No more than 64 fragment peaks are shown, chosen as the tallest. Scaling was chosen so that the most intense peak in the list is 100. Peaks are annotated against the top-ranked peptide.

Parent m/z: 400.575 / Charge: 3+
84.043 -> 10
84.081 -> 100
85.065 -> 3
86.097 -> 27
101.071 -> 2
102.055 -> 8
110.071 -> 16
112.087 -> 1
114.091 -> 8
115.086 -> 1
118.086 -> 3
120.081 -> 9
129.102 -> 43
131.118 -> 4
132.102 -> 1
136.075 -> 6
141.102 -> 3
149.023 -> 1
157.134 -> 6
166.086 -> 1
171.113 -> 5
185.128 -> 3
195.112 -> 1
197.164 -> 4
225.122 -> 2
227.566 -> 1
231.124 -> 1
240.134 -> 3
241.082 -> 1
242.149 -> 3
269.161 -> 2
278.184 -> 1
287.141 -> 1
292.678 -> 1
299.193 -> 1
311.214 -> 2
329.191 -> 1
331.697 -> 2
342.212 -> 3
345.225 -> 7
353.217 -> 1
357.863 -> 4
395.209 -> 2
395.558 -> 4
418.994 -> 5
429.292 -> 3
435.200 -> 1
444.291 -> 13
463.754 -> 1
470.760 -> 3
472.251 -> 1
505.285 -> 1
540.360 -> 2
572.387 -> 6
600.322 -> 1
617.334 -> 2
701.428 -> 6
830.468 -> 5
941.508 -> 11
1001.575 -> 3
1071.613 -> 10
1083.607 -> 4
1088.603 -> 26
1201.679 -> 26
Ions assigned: y1 +V 118.086, y3 +RA 345.225, y4 +V 444.291, y5 +K 572.387, y6 +E 701.428, y7 +E 830.468, y9 +LQ 1071.613, y2-H2O 171.113, y5-NH3^2+ 278.184, y6-H2O^2+ 342.212, y8-NH3 941.508, y8-H2O^2+ 470.760, b3-NH3 353.217, immonium E-H2O 84.043, immonium K-NH3 84.081, immonium L/I 86.097, immonium Q 101.071, immonium E 102.055, immonium R-NH3 112.087
Peptide matches:
1. KLQEEKVRAV (prob. 0.99)
Mods: none | Cleavages seen: 7 of 9 | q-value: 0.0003 | Protein: Nuclear receptor-binding protein (NRBP1, Q9UHY1) | Protein positions: 108-117 | Organism: Homo sapiens | Observed mass: 1198.703 Da | Order taken from the database: L2-Q3, R8-A9

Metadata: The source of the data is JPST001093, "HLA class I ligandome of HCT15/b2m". Sample species: Homo sapiens. The experiment did not involve protease digestion of the sample. The instrument in this experiment was Q Exactive.